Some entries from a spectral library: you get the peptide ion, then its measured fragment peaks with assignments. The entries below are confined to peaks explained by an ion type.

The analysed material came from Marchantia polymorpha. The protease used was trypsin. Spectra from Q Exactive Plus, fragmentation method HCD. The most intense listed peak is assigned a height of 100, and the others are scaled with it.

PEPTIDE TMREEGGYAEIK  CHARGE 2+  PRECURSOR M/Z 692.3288
102.0549	11	imm E
112.0870	5	imm R-NH3
129.1019	35	y1-H2O
130.0860	29	y1-NH3
136.0748	10	imm Y
147.1124	58	y1
201.0866	8	internal AE
205.0992	4	a2
242.1847	5	y2-H2O
260.1957	45	y2
371.2256	9	y3-H2O
389.1943	7	b3
462.6943	8	b8++
489.2034	6	b9-H2O++
498.2123	7	b9++
562.7338	8	b10++
619.2880	7	a5
647.2772	4	b5
683.3300	22	precursor-H2O++
924.3713	11	b8
967.4193	5	a9
995.4241	26	b9
1124.4629	100	b10
1209.5481	10	a11
1237.5508	26	b11
Conf.: 0.90

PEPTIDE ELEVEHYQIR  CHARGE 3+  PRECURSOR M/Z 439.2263
101.0710	3	imm Q
102.0551	46	a1
110.0713	39	imm H
136.0752	18	imm Y
158.0913	5	y1-NH3
175.1184	29	y1
201.1226	37	internal EV-CO
211.1070	7	internal EV-H2O
215.1382	33	a2
225.1225	21	b2-H2O
229.1176	10	internal EV
239.1126	4	internal EH-CO
249.0974	19	internal EH-H2O
267.1070	12	internal EH
288.2023	14	y2
350.1801	3	y5-NH3++
354.1642	7	b3-H2O
358.6941	81	y5++
366.1748	6	internal VEH
399.2317	4	y3-NH3
414.2101	43	y6-H2O++
416.2595	25	y3
423.2151	31	y6++
472.7496	38	y7++
528.2668	100	y8-H2O++
537.2704	32	y8++
562.2946	3	y4-NH3
579.3229	71	y4
593.8135	4	y9++
716.3819	29	y5
827.4062	3	y6-H2O
845.4238	21	y6
Conf.: 0.99